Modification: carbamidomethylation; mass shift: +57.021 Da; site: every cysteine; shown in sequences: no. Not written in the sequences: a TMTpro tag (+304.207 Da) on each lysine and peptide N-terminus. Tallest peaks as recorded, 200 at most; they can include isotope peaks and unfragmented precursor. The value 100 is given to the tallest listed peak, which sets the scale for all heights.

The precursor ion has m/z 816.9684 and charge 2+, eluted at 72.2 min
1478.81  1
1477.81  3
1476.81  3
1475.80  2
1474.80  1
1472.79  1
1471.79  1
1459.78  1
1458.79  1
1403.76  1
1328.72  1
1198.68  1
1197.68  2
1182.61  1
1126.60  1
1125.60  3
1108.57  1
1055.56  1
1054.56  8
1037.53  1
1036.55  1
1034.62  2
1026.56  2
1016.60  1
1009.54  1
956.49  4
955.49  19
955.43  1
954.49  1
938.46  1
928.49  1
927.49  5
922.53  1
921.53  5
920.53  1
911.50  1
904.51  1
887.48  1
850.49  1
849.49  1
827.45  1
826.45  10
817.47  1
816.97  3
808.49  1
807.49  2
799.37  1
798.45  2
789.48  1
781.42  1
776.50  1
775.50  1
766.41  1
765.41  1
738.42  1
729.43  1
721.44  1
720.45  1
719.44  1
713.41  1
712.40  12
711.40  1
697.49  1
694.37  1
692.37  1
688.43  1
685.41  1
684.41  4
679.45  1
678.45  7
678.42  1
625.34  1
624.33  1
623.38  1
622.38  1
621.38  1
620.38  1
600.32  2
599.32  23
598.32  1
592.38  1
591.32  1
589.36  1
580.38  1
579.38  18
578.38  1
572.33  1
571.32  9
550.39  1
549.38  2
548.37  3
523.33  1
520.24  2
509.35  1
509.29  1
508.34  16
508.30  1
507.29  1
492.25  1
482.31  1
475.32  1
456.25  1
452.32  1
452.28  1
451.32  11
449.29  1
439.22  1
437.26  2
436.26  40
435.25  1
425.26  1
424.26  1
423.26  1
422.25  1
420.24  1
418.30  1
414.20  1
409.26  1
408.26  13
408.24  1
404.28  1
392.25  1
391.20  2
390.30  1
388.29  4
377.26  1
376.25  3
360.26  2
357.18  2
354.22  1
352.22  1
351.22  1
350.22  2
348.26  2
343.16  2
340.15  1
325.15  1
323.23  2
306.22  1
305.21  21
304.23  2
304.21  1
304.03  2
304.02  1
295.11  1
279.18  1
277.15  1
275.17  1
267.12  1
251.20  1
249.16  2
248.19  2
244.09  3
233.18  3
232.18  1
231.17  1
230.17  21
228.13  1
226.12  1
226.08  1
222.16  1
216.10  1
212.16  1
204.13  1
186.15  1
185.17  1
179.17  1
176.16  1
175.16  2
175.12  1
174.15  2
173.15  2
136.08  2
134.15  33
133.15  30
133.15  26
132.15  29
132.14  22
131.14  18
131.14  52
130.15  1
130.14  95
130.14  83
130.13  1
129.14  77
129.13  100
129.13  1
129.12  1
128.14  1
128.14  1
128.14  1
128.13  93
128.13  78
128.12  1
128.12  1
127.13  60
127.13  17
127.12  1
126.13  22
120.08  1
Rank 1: MYLNEVAGK [0.99]
Elemental formula: C61[13C]14H123N13[15N]4O20S; Error: +1.2 ppm; Intensity explained: 90%; Bond coverage: 8 of 8; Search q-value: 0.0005; Source protein: Argininosuccinate synthase (Ass1, P09034); Protein positions: 252-260; Residues the ladder does not order: none
Fragment matches: 126.13 tag reporter, 127.12 tag reporter, 127.13 tag reporter, 127.13 tag reporter, 128.12 tag reporter, 128.13 tag reporter, 128.13 tag reporter, 128.14 tag reporter, 128.14 tag reporter, 128.14 tag reporter, 129.13 tag reporter, 129.13 tag reporter, 129.14 tag reporter, 130.13 tag reporter, 130.14 tag reporter, 130.14 tag reporter, 130.15 tag reporter, 131.14 tag reporter, 131.14 tag reporter, 132.14 tag reporter, 132.15 tag reporter, 133.15 tag reporter, 133.15 tag reporter, 134.15 tag reporter, 136.08 immonium Y, 216.10 internal NE-CO, 226.08 internal NE-H2O, 228.13 internal LN, 244.09 internal NE, 249.16 internal YL-CO, 277.15 internal YL, 305.21 cleaved tag, 306.22 cleaved tag iso1, 325.15 internal NEV-H2O, 343.16 internal NEV, 357.18 internal LNE, 391.20 internal YLN, 408.26 a1, 409.26 a1 iso1, 414.20 internal NEVA, 436.26 b1, 437.26 b1 iso1, 451.32 y1, 452.32 y1 iso1, 456.25 internal LNEV, 508.34 y2, 509.35 y2 iso1, 520.24 internal YLNE, 571.32 a2, 572.33 a2 iso1, 579.38 y3, 580.38 y3 iso1, 599.32 b2, 600.32 b2 iso1, 678.45 y4, 679.45 y4 iso1, 684.41 a3, 685.41 a3 iso1, 712.40 b3, 713.41 b3 iso1, 789.48 y5-H2O, 798.45 a4, 807.49 y5, 808.49 y5 iso1, 816.97 precursor^2+, 817.47 precursor^2+ iso1, 826.45 b4, 827.45 b4 iso1, 904.51 y6-NH3, 921.53 y6, 922.53 y6 iso1, 927.49 a5, 928.49 a5 iso1, 938.46 b5-NH3, 955.49 b5, 956.49 b5 iso1, 1016.60 y7-H2O, 1026.56 a6, 1034.62 y7, 1036.55 b6-H2O, 1037.53 b6-NH3, 1054.56 b6, 1055.56 b6 iso1, 1108.57 b7-NH3, 1125.60 b7, 1126.60 b7 iso1, 1182.61 b8, 1197.68 y8, 1198.68 y8 iso1

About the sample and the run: The sample comes from Rattus norvegicus. Recorded for this sample: strain: Wistar (RjHan:WI), male; material: liver; fraction: 1. The peptides result from digestion with trypsin. Mass spectrometer Q Exactive HF, fragmentation HCD.